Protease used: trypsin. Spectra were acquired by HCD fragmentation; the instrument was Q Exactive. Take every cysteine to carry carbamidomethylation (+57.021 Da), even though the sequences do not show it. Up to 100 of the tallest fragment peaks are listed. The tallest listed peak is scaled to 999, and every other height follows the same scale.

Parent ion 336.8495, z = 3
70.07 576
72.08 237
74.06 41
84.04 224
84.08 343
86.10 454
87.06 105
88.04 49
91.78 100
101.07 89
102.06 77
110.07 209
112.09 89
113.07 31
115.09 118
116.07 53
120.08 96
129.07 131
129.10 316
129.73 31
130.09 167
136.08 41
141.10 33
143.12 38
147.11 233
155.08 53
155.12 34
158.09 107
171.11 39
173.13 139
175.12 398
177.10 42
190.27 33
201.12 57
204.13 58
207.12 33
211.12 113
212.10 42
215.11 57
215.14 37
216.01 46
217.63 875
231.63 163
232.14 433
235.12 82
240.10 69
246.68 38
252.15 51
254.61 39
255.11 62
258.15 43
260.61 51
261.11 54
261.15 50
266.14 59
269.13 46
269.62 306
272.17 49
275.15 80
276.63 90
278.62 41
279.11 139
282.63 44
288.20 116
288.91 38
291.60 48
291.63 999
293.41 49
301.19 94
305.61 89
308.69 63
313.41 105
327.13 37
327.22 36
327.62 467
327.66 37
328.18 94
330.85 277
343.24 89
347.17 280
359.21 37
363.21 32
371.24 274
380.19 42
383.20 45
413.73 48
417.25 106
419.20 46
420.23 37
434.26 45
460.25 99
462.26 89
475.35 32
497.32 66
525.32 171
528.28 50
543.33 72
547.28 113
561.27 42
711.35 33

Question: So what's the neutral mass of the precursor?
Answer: Using (m/z − 1.00728) × 3, the mass is 1007.527 Da.

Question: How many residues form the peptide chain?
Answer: It has 9 residues.

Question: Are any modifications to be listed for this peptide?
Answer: No, there is none to report.

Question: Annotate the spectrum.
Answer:
mz,ion
175.12,y1+
232.14,y2+
347.17,y3+
460.25,y4+
547.28,y5+
462.26,b4+
231.63,b4++
275.15,b5++
158.09,y1-NH3+
215.11,y2-NH3+
211.12,b2-NH3+
266.14,b5-H2O++
380.19,b7-H2O++
434.26,a4+
330.85,p-H2O+++
70.07,imm. P
86.10,imm. L/I
88.04,imm. D
110.07,imm. H
112.09,imm. R-NH3

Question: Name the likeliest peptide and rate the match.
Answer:
* ARPHSIDGR: 99%

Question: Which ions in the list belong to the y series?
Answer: y1, y2, y3, y4 and y5.